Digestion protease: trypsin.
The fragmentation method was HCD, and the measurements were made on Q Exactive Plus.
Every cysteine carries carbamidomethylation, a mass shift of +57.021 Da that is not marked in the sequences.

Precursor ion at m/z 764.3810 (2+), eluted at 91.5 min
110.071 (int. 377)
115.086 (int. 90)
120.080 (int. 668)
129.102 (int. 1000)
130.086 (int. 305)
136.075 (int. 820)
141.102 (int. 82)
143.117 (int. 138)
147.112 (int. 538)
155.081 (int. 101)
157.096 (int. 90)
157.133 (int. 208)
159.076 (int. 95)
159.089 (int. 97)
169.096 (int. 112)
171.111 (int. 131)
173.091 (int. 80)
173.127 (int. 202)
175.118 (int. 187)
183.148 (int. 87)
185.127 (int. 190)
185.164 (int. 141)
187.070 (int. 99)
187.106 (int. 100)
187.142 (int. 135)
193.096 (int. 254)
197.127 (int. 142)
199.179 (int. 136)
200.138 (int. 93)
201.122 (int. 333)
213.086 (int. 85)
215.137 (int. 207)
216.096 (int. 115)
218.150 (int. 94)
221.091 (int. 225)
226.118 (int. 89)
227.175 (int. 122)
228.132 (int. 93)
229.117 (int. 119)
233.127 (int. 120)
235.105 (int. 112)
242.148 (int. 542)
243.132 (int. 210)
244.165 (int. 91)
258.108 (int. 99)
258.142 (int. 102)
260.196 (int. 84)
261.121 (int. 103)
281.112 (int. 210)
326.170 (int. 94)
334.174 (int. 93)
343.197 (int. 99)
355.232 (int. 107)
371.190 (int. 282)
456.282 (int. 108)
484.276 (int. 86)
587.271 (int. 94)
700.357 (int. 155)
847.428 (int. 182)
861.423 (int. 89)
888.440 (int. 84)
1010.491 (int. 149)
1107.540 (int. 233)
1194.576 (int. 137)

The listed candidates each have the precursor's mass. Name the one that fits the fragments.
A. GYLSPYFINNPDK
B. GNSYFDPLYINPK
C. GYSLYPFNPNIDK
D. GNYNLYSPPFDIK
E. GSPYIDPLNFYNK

(A)
In terms of matched b and y ions, the counts are 9 for A, 2 for B, 5 for C, 2 for D and 2 for E.

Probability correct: 99%
Ion assignments: 129.102 [y1-H2O+], 136.075 [immonium Y], 120.080 [immonium F], 147.112 [y1+], 130.086 [y1-NH3+], 193.096 [a2+], 1107.540 [y9+], 221.091 [b2+], 847.428 [y7+], 700.357 [y6+], 1010.491 [y8+], 1194.576 [y10+], 587.271 [y5+], 334.174 [b3+]